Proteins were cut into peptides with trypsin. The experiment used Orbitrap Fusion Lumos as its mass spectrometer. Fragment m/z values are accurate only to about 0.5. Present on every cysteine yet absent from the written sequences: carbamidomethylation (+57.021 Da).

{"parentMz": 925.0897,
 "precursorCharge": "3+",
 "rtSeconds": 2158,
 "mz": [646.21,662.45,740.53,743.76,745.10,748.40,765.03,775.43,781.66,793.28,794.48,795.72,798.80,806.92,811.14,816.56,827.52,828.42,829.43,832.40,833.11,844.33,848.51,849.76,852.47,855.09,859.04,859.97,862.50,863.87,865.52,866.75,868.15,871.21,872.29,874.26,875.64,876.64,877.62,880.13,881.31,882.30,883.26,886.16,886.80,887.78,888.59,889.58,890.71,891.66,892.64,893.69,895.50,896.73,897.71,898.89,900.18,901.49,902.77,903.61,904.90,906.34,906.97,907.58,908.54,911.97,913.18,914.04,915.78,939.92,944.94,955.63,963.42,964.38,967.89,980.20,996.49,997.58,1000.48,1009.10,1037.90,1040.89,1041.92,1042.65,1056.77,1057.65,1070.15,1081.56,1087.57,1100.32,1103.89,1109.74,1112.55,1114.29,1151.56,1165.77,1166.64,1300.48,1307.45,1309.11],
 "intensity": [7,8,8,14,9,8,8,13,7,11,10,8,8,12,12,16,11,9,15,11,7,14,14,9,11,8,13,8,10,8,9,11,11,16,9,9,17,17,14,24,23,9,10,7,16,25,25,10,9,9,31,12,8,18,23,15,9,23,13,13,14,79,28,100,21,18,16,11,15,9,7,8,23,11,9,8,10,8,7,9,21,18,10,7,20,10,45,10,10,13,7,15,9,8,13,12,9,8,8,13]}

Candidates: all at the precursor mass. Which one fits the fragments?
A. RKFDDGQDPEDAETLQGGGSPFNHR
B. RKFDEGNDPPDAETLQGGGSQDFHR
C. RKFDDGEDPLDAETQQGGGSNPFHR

Option C.

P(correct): 0.99
Matched peaks:
906.34,y17^2
781.66,y22^3
1309.11,y24^2
662.45,b5
745.10,b13^2
1009.10,b19^2
1109.74,b21^2
848.51,b7 or y16-18^2
963.42,b8 or y18^2